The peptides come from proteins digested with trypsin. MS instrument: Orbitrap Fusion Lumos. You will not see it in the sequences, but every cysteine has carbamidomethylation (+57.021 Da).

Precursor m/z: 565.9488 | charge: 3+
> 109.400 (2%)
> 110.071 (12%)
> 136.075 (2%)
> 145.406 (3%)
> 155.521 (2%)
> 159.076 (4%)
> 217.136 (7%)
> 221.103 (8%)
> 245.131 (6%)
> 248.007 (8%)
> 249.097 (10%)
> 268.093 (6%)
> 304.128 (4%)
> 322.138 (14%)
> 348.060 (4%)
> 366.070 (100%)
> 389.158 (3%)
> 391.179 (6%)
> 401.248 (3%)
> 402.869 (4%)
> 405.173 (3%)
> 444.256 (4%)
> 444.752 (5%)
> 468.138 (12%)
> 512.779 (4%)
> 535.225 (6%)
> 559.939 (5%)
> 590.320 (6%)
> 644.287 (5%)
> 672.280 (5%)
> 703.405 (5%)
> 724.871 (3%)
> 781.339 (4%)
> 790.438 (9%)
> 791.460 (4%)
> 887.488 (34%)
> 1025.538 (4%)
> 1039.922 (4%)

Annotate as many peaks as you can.
590.32  y5
703.41  y6 +I
790.44  y7 +S
887.49  y8 +P
512.78  y9^2 +H
249.10  b2 +[Gln->pyro-Glu]-QH
535.23  b5 +SAQ
672.28  b6 +H
405.17  b7^2 +H
389.16  b4-H2O
221.10  a2
644.29  a6
559.94  p-H2O^3
110.07  imm(H)

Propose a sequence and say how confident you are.
#1 [Gln->pyro-Glu]-QHSAQHHPSITSLNR | 0.99

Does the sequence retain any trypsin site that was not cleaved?
None.

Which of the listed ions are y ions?
y5, y6, y7, y8 and y9.

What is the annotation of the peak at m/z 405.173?
The peak at m/z 405.173 is the ion b7^2, which here means the first 7 residues (QHSAQHH), charge 2+.

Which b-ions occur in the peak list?
b2, b5, b6 and b7.